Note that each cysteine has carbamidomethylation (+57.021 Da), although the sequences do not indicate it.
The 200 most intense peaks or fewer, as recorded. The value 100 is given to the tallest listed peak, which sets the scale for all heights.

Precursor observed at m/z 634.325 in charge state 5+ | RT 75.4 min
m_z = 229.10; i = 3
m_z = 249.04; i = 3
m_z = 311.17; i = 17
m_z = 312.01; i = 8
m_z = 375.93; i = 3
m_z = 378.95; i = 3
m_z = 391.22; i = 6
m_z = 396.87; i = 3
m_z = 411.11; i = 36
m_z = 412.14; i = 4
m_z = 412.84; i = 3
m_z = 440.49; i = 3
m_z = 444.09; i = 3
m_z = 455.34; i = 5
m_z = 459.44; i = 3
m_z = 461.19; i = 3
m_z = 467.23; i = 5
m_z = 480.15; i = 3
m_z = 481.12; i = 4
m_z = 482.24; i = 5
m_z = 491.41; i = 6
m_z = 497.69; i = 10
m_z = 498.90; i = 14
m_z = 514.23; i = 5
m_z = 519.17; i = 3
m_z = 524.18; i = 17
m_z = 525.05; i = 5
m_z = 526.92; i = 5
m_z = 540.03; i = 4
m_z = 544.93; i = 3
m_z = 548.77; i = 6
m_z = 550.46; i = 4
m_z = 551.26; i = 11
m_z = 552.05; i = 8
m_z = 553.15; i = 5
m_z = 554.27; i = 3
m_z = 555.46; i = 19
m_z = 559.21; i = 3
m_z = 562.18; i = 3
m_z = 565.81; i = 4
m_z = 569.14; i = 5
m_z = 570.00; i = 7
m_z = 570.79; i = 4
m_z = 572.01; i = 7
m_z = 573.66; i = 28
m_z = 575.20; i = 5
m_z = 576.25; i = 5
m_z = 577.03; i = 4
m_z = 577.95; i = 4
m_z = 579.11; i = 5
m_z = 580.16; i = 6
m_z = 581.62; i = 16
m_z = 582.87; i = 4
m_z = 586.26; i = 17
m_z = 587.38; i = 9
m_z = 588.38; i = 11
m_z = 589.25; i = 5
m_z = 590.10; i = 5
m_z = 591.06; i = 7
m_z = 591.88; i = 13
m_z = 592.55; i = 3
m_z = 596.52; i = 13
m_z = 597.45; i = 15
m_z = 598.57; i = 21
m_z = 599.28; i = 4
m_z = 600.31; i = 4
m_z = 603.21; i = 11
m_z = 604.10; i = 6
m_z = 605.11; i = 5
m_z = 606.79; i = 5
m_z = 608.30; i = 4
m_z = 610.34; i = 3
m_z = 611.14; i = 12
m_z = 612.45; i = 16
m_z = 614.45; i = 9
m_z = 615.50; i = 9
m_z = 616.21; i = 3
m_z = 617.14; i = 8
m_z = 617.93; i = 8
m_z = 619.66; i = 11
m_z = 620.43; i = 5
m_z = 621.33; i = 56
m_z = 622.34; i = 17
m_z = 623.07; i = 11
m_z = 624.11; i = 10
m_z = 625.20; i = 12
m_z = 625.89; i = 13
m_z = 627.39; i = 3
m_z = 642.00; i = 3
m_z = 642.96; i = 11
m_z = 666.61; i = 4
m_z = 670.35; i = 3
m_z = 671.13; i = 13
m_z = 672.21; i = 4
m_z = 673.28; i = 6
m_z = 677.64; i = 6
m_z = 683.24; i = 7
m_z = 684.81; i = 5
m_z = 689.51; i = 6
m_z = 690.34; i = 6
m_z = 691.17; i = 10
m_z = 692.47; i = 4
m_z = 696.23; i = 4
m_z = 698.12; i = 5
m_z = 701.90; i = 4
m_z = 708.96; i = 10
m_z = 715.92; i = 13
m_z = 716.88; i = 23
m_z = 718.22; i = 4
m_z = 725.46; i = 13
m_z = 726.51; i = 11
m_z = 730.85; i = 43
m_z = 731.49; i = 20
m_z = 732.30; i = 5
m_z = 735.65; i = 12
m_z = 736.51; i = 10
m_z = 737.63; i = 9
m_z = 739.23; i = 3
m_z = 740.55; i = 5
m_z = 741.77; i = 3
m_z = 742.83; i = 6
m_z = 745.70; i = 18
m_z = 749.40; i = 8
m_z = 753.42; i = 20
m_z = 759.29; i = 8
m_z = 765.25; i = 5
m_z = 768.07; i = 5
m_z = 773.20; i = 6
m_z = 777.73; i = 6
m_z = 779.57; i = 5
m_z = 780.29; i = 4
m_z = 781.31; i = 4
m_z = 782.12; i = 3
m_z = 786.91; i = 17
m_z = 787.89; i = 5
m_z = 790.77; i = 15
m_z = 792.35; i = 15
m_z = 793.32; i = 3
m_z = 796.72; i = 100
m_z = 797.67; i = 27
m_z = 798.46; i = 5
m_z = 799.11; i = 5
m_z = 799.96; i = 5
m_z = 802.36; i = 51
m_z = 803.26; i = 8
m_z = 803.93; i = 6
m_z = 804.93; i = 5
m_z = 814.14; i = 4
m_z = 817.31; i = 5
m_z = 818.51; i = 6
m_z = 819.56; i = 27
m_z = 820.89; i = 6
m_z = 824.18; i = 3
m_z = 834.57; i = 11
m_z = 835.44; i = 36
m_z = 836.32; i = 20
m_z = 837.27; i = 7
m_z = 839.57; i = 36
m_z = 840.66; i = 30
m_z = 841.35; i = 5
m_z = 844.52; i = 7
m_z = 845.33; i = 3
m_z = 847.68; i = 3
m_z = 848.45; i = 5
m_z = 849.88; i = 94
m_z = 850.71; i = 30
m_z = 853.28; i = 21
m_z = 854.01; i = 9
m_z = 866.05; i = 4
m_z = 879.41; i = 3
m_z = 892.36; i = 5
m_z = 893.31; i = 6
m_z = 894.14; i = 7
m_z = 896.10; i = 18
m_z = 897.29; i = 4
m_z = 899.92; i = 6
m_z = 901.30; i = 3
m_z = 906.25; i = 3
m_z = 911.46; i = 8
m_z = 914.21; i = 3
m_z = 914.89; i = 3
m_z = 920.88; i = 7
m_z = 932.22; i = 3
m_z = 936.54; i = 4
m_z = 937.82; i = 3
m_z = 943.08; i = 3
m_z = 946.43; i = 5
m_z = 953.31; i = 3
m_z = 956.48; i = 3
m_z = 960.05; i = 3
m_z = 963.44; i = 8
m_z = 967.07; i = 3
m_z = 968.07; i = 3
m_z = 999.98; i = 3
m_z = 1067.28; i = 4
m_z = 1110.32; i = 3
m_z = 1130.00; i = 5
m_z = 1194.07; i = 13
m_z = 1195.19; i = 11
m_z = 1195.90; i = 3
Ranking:
1. LRPLMPAIAHALFMDITHDNECPIVHR (high, 99%)
Modified residues: only the fixed ones | Bonds covered: 11 of 26 | Measured neutral mass: 3166.589 Da | Peptide ends: one end was not made by the enzyme | Residues whose order the peaks leave open: L1-L4, P6-A9, H10-A11, F13-D15, T17-E21, V25-R27
Fragment ions:
- y5^2+, 311.17
- y3, 411.11
- y3 13C, 412.14
- b4, 480.15
- y4, 524.18
- y4 13C, 525.05
- b11^2+, 586.26
- y5-H2O, 603.21
- b5, 611.14
- y5, 621.33
- y5 13C, 622.34
- b12^2+, 642.96
- b21^3+, 796.72
- b15^2+, 839.57
- b22^3+, 849.88
- y22^3+, 853.28
- b16^2+, 896.10
- b9, 963.44
- b21^2+, 1194.07

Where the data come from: Enzyme: trypsin. Fragmentation mode: CID. Fragment masses are of low resolution, good to about 0.5 m/z.